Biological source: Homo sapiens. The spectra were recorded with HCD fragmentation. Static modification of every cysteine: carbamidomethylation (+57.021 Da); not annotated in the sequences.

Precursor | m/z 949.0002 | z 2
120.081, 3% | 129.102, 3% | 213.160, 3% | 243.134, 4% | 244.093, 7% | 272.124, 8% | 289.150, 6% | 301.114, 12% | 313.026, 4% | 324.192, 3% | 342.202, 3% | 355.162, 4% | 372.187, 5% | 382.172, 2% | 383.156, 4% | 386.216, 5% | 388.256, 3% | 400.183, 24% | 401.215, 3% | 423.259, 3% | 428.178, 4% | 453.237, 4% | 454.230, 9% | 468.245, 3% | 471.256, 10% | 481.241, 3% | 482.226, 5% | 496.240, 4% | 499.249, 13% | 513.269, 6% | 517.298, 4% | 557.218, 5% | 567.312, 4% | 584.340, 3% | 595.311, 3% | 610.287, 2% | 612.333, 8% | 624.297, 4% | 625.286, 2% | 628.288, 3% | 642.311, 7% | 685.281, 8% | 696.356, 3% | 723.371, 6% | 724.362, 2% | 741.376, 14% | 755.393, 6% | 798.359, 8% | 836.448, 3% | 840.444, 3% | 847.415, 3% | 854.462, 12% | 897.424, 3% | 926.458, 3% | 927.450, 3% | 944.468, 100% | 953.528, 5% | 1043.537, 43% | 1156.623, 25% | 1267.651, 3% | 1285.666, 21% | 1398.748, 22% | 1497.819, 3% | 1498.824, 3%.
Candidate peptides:
1. VGDQVLEIVPSNEEQIK	very high
Modified residues: none
Elemental formula: C82H137N21O30
Monoisotopic mass: 1895.9840 Da
Intensity explained: 81%
Protein: Carboxypeptidase A2 (CPA2, P48052)
Species: Homo sapiens
Peak labels: y3 (388.256); y4 (517.298); y7 (847.415); y8 (944.468); y9 (1043.537); y10 (1156.623); y11 (1285.666); y12 (1398.748); y13 (1497.819); b3 (272.124); b4 (400.183); b5 (499.249); b6 (612.333); b7 (741.376); b8 (854.462); b9 (953.528); y8-H2O (926.458); y8-NH3 (927.450); y9-H2O++ (513.269); y11-H2O (1267.651); b4-H2O (382.172); b4-NH3 (383.156); b5-H2O (481.241); b5-NH3 (482.226); b6-NH3 (595.311); b7-H2O (723.371); b8-H2O (836.448); a2 (129.102); a4 (372.187); a5 (471.256); a6 (584.340); int(VL) (213.160); int(LE) (243.134); int(DQ) (244.093); int(GDQ) (301.114); int(VLE-H2O) (324.192); int(VLE) (342.202); int(PSNE) (428.178); int(PSNEE) (557.218); int(PSNEEQ) (685.281); y13 iso1 (1498.824)